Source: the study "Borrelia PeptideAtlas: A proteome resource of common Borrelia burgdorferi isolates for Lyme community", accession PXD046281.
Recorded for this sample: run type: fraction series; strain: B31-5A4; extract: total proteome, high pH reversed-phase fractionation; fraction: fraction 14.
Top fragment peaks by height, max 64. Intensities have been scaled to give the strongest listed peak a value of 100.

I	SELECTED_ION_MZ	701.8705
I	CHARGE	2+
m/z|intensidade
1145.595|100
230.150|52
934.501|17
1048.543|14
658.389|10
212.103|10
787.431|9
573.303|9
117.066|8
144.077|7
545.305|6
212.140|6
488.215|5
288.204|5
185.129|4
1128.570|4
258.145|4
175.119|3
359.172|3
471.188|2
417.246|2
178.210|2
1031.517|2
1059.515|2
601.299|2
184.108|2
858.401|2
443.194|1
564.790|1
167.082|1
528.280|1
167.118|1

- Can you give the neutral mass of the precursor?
  Subtract 1.00728 from the m/z and multiply the result by 2: 1401.726 Da.

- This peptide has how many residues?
  11 residues.

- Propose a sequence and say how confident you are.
  [+42.0106]-SKW[+15.9949]ILNDALER (prob. 98%)

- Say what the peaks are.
  1145.595 y9 | 230.150 a2 | 573.303 b4 | 545.305 a4 | 185.129 int(AL) | 1128.570 y9-NH3 | 258.145 b2 | 175.119 y1 | 417.246 y3 | 443.194 b3-NH3 | 564.790 y9-NH3 2+